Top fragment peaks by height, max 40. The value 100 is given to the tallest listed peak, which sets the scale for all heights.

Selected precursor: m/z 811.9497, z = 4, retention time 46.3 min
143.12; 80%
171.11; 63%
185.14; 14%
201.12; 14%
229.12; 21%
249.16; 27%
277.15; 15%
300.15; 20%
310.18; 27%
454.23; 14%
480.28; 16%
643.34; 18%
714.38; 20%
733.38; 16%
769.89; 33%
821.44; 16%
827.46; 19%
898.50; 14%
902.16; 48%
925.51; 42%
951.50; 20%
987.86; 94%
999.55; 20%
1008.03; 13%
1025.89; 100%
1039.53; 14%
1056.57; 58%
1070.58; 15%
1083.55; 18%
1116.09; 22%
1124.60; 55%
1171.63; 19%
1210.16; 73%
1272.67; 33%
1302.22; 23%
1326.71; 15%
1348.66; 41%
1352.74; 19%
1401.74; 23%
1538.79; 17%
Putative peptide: AVLDAATIAGLHPLHLIHETTATALAYGIYK
Est. probability: 0.99
Modified residues: none
Elemental formula: C150H238N38O42
Intensity explained: 71%
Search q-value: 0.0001
Observed mass: 3243.770 Da
Order taken from the database: A1-V2, D4-A6, I8-A9, G10-H12, P13-L14, H15-I17, G28-I29, Y30-K31
Annotation: 143.12: a2, 171.11: b2, 201.12: internal LD-CO, 229.12: internal LD, 249.16: internal IY-CO, 277.15: internal IY, 300.15: internal LDA, 310.18: y2, 480.28: y4, 643.34: y5, 714.38: y6, 769.89: y14^2, 827.46: y7, 898.50: y8, 902.16: y25^3, 951.50: y17^2, 987.86: y28^3, 999.55: y9, 1056.57: y19^2, 1070.58: y10, 1116.09: y20-H2O^2, 1171.63: y11, 1210.16: y22^2, 1272.67: y12, 1302.22: y24^2, 1352.74: y25^2, 1401.74: y13, 1538.79: y14

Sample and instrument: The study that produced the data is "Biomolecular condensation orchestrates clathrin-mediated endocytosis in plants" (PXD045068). The analysed material came from Arabidopsis thaliana. PSB-D Arabidopsis cell suspension cultures expressing AtEH1-linker-TurboID; biotinylated proteins streptavidin-enriched and digested; LC-MS/MS on Q Exactive; Mascot search; enrichment scored against unrelated-bait TurboID datasets. Sample details: strain: PSB-D; material: cell suspension culture. The digestion used trypsin. Acquisition was done on Q Exactive.